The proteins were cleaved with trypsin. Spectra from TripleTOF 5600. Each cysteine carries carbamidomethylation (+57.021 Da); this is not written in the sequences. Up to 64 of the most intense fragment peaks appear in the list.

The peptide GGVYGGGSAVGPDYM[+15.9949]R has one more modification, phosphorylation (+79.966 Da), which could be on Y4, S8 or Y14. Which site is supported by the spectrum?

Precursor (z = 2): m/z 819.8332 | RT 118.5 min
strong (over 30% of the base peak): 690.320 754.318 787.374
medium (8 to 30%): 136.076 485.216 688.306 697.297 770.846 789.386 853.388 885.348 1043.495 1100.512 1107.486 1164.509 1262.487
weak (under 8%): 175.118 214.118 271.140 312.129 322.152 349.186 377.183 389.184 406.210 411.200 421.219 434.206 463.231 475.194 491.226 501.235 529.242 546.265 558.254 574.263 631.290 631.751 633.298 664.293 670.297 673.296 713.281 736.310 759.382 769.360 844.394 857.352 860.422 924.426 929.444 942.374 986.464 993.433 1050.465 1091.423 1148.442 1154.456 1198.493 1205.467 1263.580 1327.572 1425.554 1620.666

It is on S8, making the peptide GGVYGGGS[+79.9663]AVGPDYM[+15.9949]R. Localization to S8 is in line with b4 at 377.183, y11 at 1205.467 and y12 at 1262.487; localization to Y4 is not. A fit to y5 at 697.297, y6 at 754.318 and y7 at 853.388 is obtained with S8 and not with Y14.

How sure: almost certain, 99%
Annotation:
- 175.118: y1
- 322.152: y2
- 485.216: y3
- 697.297: y5
- 754.318: y6
- 853.388: y7
- 924.426: y8
- 1091.423: y9
- 1148.442: y10
- 1205.467: y11
- 1262.487: y12
- 631.751: y12^2
- 1425.554: y13
- 713.281: y13^2
- 214.118: b3
- 377.183: b4
- 434.206: b5
- 491.226: b6
- 885.348: b10
- 942.374: b11
- 1154.456: b13
- 421.219: y3-CH4SO
- 633.298: y5-CH4SO
- 690.320: y6-CH4SO
- 736.310: y6-H2O
- 789.386: y7-CH4SO
- 860.422: y8-CH4SO
- 993.433: y9-H3PO4
- 1050.465: y10-H3PO4
- 1107.486: y11-H3PO4
- 1164.509: y12-H3PO4
- 1198.493: y12-CH4SO
- 1327.572: y13-H3PO4
- 664.293: y13-H3PO4^2
- 688.306: b9-H3PO4
- 787.374: b10-H3PO4
- 844.394: b11-H3PO4
- 349.186: a4
- 406.210: a5
- 463.231: a6
- 857.352: a10
- 770.846: precursor-H3PO4^2
- 136.076: imm. Y